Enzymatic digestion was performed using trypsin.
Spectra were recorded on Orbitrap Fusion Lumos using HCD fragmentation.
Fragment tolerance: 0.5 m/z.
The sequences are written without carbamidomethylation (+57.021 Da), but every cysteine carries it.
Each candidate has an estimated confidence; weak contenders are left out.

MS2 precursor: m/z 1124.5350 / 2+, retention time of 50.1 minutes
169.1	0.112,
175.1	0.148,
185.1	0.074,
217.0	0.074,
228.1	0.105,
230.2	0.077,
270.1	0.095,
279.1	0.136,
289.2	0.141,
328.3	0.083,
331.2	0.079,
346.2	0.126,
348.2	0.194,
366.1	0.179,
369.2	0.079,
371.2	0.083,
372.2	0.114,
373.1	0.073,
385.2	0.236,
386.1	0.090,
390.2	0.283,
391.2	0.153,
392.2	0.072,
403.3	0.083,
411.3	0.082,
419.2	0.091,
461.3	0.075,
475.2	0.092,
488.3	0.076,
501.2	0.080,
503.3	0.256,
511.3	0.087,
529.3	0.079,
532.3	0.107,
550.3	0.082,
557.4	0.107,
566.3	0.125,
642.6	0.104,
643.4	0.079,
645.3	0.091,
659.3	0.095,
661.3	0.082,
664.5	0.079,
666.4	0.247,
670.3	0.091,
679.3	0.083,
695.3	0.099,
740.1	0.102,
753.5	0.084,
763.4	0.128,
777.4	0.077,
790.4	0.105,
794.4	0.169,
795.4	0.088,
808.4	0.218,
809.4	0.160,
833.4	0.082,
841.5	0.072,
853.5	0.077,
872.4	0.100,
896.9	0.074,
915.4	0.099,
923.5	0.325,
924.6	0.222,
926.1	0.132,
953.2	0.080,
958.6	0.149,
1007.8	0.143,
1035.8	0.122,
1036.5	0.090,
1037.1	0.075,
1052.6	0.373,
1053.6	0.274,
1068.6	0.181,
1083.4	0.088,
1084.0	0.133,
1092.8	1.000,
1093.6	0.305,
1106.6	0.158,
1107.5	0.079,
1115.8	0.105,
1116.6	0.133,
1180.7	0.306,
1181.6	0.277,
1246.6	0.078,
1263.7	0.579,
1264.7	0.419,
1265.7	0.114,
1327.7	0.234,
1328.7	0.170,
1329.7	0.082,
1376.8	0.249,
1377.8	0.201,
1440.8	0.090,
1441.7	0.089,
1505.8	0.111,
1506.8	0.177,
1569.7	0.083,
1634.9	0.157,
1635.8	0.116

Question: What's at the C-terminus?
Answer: R = arginine.

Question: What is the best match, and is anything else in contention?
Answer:
1. IGYSEEEIM[Oxidation]KEEQYLTNR, probability 99%

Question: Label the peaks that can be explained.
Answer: 175.1 y1+, 289.2 y2+, 372.2 y3-H2O+, 390.2 y3+, 403.3 b4-H2O+, 503.3 y4+, 532.3 b5-H2O+, 550.3 b5+, 661.3 b6-H2O+, 664.5 y10++, 666.4 y5+, 679.3 b6+, 777.4 y6-NH3+, 790.4 b7-H2O+, 794.4 y6+, 795.4 y6+ 13C, 808.4 b7+, 923.5 y7+, 924.6 y7+ 13C, 1052.6 y8+, 1053.6 y8+ 13C, 1068.6 b9+, 1115.8 precursor-H2O++, 1180.7 y9+, 1181.6 y9+ 13C, 1327.7 y10+, 1328.7 y10+ 13C, 1440.8 y11+, 1441.7 y11+ 13C, 1569.7 y12+

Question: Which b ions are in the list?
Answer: b5, b6, b7 and b9.

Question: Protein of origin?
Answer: Uncharacterized protein (Tb11.39.0010, Q386X1), residues 202 to 219 (other genes whose proteins hold it: 2).

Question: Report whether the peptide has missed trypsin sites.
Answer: n = 1; after K10.